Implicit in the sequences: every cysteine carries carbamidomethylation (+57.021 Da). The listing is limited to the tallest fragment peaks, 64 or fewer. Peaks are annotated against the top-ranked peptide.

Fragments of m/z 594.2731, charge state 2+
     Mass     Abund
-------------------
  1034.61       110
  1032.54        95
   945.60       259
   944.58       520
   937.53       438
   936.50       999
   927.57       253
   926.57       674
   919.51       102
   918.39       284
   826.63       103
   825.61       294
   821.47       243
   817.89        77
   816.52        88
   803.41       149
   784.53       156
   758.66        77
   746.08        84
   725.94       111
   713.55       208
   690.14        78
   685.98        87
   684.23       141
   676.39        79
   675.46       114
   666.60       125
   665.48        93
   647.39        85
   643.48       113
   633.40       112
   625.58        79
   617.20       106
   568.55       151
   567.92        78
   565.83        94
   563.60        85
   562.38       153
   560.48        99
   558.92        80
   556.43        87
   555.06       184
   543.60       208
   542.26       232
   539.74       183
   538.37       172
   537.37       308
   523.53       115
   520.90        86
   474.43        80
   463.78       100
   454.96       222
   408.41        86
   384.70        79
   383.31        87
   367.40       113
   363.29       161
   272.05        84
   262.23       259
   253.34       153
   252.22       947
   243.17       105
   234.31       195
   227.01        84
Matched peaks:
m/z 252.22: y2 +PK[Label:13C(6)15N(2)]
m/z 367.40: y3 +D
m/z 537.37: y5 +GI
m/z 665.48: y6 +Q
m/z 825.61: y7 +C
m/z 926.57: y8 +T
m/z 262.23: b2 +TC
m/z 363.29: b3 +T
m/z 821.47: b7
m/z 936.50: b8 +D
m/z 633.40: b5-H2O
m/z 803.41: b7-H2O
m/z 918.39: b8-H2O
m/z 234.31: y2-H2O or a2
m/z 826.63: y7 isotope
m/z 919.51: b8-H2O isotope
m/z 927.57: y8 isotope
m/z 937.53: b8 isotope
Match: TCTCQGIDPK[Label:13C(6)15N(2)] (confidence 0.99)
Elemental formula: C40[13C]6H78N12[15N]2O18S2
Monoisotopic mass: 1186.5202 Da
Cleavages seen: 6 of 9
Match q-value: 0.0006
Protein: Methylcytosine dioxygenase TET1 (Tet1, Q3URK3)
Residues the ladder does not order: T1-C2, G6-I7, P9-K10

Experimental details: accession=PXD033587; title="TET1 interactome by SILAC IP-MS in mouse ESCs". Biological source: Mus musculus. Sample details: material: embryonic stem cells; silac mix: empty vector IP (light) vs Tet1 FLAG IP (heavy). The peptides come from proteins digested with trypsin. Mass spectrometer LTQ Orbitrap Velos, fragmentation CID. Fragment m/z values are accurate only to about 0.5.